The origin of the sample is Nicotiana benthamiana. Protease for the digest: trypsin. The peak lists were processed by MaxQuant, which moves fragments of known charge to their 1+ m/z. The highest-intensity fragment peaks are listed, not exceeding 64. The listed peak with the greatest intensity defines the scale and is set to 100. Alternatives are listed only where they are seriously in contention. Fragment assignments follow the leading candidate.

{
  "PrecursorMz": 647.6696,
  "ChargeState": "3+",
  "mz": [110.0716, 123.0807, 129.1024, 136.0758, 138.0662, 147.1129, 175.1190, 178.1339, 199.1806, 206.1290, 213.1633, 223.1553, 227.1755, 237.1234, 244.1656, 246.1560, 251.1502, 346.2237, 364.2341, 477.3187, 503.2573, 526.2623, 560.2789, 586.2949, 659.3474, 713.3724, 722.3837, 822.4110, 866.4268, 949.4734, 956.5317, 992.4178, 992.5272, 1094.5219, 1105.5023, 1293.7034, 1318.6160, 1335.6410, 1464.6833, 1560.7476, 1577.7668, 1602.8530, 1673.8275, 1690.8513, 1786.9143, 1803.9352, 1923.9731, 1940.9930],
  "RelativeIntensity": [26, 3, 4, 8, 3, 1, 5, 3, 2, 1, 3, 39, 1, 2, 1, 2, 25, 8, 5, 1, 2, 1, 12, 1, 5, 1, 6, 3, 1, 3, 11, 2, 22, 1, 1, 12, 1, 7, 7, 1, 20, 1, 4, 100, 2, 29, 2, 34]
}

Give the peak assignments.
110.0716 -> imm(H), 136.0758 -> imm(Y), 175.1190 -> y1, 199.1806 -> internal II-CO, 223.1553 -> a2, 227.1755 -> internal II, 251.1502 -> b2, 346.2237 -> b3-H2O, 364.2341 -> b3, 477.3187 -> b4, 526.2623 -> y4, 722.3837 -> y6, 949.4734 -> b8, 992.5272 -> y8, 1318.6160 -> y11-NH3, 1335.6410 -> y11, 1464.6833 -> y12, 1560.7476 -> y13-NH3, 1577.7668 -> y13, 1673.8275 -> y14-NH3, 1690.8513 -> y14, 1786.9143 -> y15-NH3, 1803.9352 -> y15, 1940.9930 -> precursor

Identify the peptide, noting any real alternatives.
HIILENNDNRPVTYSR (prob. 0.99)

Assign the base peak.
At m/z 1690.8513: y14, corresponding to the last 14 residues (ILENNDNRPVTYSR), charge 1+.

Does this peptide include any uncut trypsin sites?
No.

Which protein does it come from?
YTH domain-containing family protein (LOC104224524, A0A1U7W385, Nicotiana sylvestris), residues 450 to 465 (not unique: other genes encoding it, 1).

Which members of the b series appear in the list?
b2, b3, b4 and b8.